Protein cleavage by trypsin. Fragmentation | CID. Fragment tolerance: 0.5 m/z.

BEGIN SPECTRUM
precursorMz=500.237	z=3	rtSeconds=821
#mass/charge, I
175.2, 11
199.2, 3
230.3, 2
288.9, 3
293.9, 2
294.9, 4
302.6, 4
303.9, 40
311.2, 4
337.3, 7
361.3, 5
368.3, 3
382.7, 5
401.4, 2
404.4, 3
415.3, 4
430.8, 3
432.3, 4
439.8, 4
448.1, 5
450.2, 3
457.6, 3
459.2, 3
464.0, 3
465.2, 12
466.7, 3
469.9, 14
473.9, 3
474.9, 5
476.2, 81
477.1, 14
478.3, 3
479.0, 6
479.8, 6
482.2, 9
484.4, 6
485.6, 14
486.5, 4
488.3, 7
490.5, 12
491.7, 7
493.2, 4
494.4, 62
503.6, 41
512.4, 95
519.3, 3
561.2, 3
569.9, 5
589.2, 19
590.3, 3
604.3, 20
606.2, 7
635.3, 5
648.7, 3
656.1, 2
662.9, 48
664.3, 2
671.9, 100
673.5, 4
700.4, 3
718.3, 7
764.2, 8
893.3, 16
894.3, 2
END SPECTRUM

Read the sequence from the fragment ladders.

The precursor, m/z 500.237 with charge state 3+, has neutral mass 1497.689 Da.

y series from the C-terminal end, starting value H2O + H+ (19.018):
y1 175.2: +156.2 = R
y3 432.3: +257.1 = perhaps A + W, or C(+57.02) + P, or E + Q, or R + T (order unknown)
y4 519.3: +87.0 = S
y5 606.2: +86.9 = S
Mass difference, last y ion to MH+: 892.5 = unidentified residues

Beginning at a proton (1.007), read the b ions from the N-terminus:
b2 476.2: +475.2 = perhaps D + M, or F + V, or M(+15.99) + V, after taking off the terminal +229.16 (order unknown)
b3 604.3: +128.1 = Q
b4 764.2: +159.9 = C(+57.02)
b5 893.3: +129.1 = E

Reading, N- to C-terminus: [gap 475.2]QC[+57.0215]ESS[gap 257.1]R (unresolved stretches are given as masses).

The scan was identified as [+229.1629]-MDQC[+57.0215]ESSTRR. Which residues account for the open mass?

475.2: [+229.1629]-MD, 475.230 by calculation
257.1: TR, 257.149 by calculation
Whole peptide: calculated 1497.687 Da, measured 1497.689.

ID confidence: very strong, 99%
Fragment annotation: 175.2: y1; 432.3: y3; 519.3: y4; 606.2: y5; 303.9: y5^2+; 368.3: y6^2+; 512.4: y8^2+; 476.2: b2; 604.3: b3; 764.2: b4; 893.3: b5; 490.5: b6^2+; 662.9: b9^2+; 589.2: y5-NH3; 482.2: b6-H2O^2+ or b6-NH3^2+; 494.4: p-H2O^3+; 477.1: b2 iso1; 590.3: y5-NH3 iso1; 894.3: b5 iso1